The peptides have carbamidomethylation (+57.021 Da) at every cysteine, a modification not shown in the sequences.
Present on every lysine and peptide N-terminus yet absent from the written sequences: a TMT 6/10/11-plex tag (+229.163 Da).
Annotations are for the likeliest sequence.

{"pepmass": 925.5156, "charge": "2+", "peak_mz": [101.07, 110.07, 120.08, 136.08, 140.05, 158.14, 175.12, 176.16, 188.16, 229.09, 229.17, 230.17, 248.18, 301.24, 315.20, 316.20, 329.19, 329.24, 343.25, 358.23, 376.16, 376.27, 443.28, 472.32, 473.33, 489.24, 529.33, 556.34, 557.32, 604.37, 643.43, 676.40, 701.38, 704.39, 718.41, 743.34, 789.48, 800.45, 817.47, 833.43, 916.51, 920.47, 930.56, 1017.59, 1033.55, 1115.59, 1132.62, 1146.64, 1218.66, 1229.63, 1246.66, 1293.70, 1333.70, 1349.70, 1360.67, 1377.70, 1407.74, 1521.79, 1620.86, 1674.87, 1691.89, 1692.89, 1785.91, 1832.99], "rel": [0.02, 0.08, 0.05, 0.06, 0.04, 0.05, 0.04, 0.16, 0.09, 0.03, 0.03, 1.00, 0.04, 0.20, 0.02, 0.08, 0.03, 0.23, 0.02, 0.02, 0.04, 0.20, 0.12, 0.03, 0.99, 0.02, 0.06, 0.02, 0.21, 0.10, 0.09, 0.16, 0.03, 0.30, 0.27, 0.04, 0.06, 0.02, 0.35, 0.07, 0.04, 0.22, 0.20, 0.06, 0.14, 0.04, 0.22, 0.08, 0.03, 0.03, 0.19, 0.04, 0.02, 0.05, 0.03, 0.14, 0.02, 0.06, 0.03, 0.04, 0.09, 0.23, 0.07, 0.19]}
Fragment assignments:
immonium F	120.08
internal NN	229.09
tag ion	230.17
a1+	301.24
b1+	329.24
internal NNF	376.16
y1+	376.27
b2+	443.28
y2+	473.33
internal NNFL	489.24
a3+	529.33
b3+	557.32
y3+	604.37
a4+	676.40
y4-NH3+	701.38
b4+	704.39
y4+	718.41
a5+	789.48
b5-NH3+	800.45
b5+	817.47
y5+	833.43
prec-H2O++	916.51
y6+	920.47
b6+	930.56
b7+	1017.59
y7+	1033.55
b8-NH3+	1115.59
b8+	1132.62
y8+	1146.64
a9+	1218.66
b9-NH3+	1229.63
b9+	1246.66
y9+	1293.70
a10+	1349.70
b10-NH3+	1360.67
b10+	1377.70
y10+	1407.74
y11+	1521.79
Best candidate: VNNFLLSDNMPK (almost certain, 99%)
Mods: only the fixed ones
Molecular formula: C77[13C]8H138N18[15N]2O23S
Monoisotopic mass: 1849.0173 Da
Observed mass: 1849.017 Da
Stretches of unproven order: none

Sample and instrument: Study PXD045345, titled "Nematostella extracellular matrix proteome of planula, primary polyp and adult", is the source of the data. The sample is from Nematostella vectensis. Protease for the digest: trypsin. Data acquired on Q Exactive.